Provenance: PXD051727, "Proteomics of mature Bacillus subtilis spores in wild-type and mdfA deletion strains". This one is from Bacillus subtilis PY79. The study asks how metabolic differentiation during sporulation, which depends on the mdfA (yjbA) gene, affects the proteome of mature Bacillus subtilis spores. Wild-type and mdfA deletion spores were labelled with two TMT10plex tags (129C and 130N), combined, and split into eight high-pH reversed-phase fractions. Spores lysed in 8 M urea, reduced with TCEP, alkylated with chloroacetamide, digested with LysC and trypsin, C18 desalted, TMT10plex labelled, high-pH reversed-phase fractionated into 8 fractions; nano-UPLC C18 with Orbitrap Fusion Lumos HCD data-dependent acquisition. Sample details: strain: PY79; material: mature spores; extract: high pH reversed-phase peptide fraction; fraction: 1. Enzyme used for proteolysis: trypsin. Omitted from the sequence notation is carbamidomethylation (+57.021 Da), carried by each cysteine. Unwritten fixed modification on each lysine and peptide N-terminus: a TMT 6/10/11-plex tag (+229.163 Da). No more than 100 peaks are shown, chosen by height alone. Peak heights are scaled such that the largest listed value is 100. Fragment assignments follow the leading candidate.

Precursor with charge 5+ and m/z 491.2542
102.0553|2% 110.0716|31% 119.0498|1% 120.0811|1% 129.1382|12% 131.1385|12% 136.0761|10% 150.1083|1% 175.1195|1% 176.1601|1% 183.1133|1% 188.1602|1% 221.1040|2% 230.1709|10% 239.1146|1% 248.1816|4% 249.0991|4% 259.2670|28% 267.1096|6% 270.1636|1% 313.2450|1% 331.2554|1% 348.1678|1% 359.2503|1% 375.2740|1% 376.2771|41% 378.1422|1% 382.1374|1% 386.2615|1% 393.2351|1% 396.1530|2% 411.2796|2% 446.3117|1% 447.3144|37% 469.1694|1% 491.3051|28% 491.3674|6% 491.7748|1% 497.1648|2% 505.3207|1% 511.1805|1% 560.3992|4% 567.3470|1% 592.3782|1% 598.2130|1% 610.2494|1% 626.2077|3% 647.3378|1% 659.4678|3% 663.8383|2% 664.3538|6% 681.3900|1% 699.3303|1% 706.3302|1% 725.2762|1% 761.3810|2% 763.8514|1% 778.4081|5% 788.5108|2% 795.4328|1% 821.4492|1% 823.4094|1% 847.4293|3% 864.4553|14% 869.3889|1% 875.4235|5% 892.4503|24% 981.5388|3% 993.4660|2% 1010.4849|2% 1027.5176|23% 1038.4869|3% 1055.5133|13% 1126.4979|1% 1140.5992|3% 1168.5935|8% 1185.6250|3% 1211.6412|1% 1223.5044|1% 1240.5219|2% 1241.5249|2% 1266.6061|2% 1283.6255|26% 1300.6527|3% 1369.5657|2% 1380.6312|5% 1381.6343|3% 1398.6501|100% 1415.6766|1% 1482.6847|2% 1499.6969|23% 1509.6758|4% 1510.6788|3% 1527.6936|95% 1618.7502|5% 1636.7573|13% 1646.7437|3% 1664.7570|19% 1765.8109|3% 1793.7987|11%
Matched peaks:
* 376.28 = y1+ +K
* 447.31 = y2+ +A
* 560.40 = y3+ +I
* 659.47 = y4+ +V
* 788.51 = y5+ +E
* 393.24 = b1+ +Y
* 778.41 = b4+ +RDN
* 892.45 = b5+ +N
* 1055.51 = b6+ +Y
* 1168.59 = b7+ +L
* 1283.63 = b8+ +D
* 1398.65 = b9+ +D
* 1527.69 = b10+ +E
* 1664.76 = b11+ +H
* 1793.80 = b12+ +E
* 359.25 = y1-NH3+
* 647.34 = b3-NH3+
* 761.38 = b4-NH3+
* 875.42 = b5-NH3+
* 1038.49 = b6-NH3+
* 1266.61 = b8-NH3+
* 1380.63 = b9-H2O+
* 1509.68 = b10-H2O+
* 1646.74 = b11-H2O+
* 864.46 = a5+
* 1027.52 = a6+
* 1140.60 = a7+
* 1499.70 = a10+
* 1636.76 = a11+
* 1765.81 = a12+
* 239.11 = internal EH-CO
* 249.10 = internal EH-H2O
* 267.11 = internal EH
* 378.14 = internal EHE-H2O
* 382.14 = internal DEH
* 396.15 = internal EHE
* 497.16 = internal DDEH
* 511.18 = internal DEHE
* 102.06 = Imm-E
* 110.07 = Imm-H
* 136.08 = Imm-Y
* 230.17 = whole tag
* 129.14 = reporter ion
* 131.14 = reporter ion
* 1381.63 = b9-H2O+ isotope
* 1510.68 = b10-H2O+ isotope
Proposed peptide: YRDNNYLDDEHEVIAK
Estimated probability: 0.99
Could also be: none
PTMs: only the fixed ones
Theoretical neutral mass: 2451.2436 Da
Error: -3.7 ppm
Explained intensity: 81%
Protein match: Spore coat protein E (cotE, P14016)
Taxon: Bacillus subtilis